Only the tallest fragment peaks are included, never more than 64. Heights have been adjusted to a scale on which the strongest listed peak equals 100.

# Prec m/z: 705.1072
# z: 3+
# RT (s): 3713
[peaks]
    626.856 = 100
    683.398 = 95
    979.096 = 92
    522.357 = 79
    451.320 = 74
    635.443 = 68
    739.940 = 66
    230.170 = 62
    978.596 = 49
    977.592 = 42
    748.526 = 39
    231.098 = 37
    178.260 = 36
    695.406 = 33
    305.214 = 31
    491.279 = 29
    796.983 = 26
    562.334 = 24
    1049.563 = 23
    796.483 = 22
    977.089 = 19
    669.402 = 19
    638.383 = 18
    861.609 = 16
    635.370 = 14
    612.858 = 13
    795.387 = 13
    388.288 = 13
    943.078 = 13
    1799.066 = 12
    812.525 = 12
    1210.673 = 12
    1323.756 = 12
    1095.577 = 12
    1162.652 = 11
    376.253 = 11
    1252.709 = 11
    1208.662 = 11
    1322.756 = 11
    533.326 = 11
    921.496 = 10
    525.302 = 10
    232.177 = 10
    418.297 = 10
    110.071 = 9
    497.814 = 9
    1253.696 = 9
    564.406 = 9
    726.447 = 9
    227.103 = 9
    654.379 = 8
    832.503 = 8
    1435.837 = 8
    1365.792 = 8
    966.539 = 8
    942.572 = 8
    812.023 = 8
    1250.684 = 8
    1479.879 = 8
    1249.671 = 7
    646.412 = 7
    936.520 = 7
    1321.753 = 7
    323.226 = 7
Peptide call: (tmtpro)-ADK(tmtpro)AEEIIIAK(tmtpro)
ID confidence: 0.99
Not ruled out: none close
Modifications: a TMTpro tag on the N-terminus, a TMTpro tag on K3 and a TMTpro tag on K11 | Elemental formula: C77[13C]21H168N16[15N]6O27 | Theoretical neutral mass: 2112.2976 Da | Precursor mass error: +1.0 ppm | Explained intensity: 55% | Backbone bonds with an ion: 9 of 10 | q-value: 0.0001 | Residues whose order the peaks leave open: K3-A4
Labelled peaks: cleaved tag 305.214; b1 376.253; y1 451.320; b2 491.279; b4^2 497.814; y2 522.357; b5^2 562.334; b6^2 626.856; y3 635.443; b7^2 683.398; b8^2 739.940; y4 748.526; b9^2 796.483; b9^2 isotope 796.983; y9^2 812.023; y9^2 isotope 812.525; y5 861.609; b4-17 977.592; b4-17 isotope 978.596; b6 1252.709; b7 1365.792

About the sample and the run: The analysed material came from Mus musculus. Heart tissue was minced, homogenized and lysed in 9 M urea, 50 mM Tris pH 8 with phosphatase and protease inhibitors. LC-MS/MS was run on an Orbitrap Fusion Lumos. Protein digestion was performed with trypsin. Which instrument and fragmentation? Orbitrap Fusion Lumos and HCD.